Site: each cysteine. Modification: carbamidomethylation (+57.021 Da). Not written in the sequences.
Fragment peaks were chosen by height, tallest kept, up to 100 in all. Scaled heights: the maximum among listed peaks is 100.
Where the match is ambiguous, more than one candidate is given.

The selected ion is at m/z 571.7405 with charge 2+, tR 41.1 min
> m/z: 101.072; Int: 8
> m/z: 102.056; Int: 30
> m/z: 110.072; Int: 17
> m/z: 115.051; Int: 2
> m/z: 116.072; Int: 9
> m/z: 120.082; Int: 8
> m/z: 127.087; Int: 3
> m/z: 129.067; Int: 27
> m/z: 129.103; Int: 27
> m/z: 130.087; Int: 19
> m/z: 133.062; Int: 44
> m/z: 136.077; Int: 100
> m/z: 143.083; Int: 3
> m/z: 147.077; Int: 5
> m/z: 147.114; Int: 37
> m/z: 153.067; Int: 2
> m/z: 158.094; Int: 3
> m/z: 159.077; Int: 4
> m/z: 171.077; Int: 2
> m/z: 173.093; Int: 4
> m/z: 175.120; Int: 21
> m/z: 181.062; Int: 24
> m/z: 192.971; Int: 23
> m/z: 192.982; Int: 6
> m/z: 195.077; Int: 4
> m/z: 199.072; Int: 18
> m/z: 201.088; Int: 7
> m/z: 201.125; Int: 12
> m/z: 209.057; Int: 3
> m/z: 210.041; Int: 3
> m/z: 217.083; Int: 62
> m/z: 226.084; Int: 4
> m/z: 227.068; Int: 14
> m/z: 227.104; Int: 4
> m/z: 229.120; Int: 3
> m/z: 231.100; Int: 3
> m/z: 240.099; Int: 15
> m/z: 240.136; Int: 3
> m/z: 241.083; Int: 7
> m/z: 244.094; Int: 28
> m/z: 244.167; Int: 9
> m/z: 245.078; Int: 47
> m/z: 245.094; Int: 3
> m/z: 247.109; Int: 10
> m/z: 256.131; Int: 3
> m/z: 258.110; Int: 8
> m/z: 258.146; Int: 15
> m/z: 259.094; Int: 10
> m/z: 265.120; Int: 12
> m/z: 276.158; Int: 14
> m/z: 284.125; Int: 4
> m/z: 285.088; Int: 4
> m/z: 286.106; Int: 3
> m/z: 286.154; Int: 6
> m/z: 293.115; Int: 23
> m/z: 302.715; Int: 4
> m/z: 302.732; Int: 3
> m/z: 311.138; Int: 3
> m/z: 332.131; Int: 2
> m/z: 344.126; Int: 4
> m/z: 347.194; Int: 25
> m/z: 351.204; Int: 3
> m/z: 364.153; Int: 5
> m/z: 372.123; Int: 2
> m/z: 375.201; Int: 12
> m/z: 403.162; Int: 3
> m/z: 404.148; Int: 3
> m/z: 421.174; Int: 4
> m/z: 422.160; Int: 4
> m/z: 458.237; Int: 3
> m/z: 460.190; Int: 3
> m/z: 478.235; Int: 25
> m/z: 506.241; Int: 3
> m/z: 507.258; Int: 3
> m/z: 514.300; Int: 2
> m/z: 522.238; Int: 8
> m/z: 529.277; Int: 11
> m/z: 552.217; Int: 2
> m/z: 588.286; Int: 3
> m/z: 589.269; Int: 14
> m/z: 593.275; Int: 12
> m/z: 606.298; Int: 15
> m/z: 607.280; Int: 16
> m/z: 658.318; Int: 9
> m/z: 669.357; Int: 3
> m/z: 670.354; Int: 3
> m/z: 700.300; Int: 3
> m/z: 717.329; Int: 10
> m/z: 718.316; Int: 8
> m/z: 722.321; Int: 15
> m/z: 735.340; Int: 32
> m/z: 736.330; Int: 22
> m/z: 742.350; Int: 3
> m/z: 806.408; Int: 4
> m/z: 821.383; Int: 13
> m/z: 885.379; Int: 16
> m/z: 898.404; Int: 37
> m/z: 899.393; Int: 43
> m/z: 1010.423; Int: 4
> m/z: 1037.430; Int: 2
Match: DQ(+0.98)YEQMAEK (prob. 98%)
PTMs: deamidation on Q2 | Error: +5.9 ppm | Matched intensity: 47% | Protein match: Keratin, type I cytoskeletal 16 (KRT16, P08779)
Fragment ions: 101.072 [immonium Q] | 102.056 [immonium E] | 129.103 [y1-H2O] | 130.087 [y1-NH3] | 136.077 [immonium Y] | 147.114 [y1] | 217.083 [a2] | 227.068 [b2-H2O] | 245.078 [b2] | 258.146 [y2-H2O] | 276.158 [y2] | 332.131 [MAE internal] | 347.194 [y3] | 403.162 [YEQ-H2O internal] | 404.148 [Q(+0.98)YE-H2O internal] | 421.174 [YEQ internal] | 422.160 [Q(+0.98)YE internal] | 460.190 [EQMA internal] | 478.235 [y4] | 552.217 [YEQM internal] | 588.286 [y5-H2O] | 589.269 [y5-NH3] | 606.298 [y5] | 717.329 [y6-H2O] | 718.316 [y6-NH3] | 735.340 [y6] | 898.404 [y7] | 1010.423 [y8-NH3]

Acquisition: The specimen is from Homo sapiens. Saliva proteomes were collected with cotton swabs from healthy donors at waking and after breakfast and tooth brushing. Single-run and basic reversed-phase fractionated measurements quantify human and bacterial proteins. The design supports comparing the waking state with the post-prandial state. Experimental condition: material: saliva; clinical group: healthy; fraction: 4. Digestion: trypsin. MS/MS fragmentation: HCD.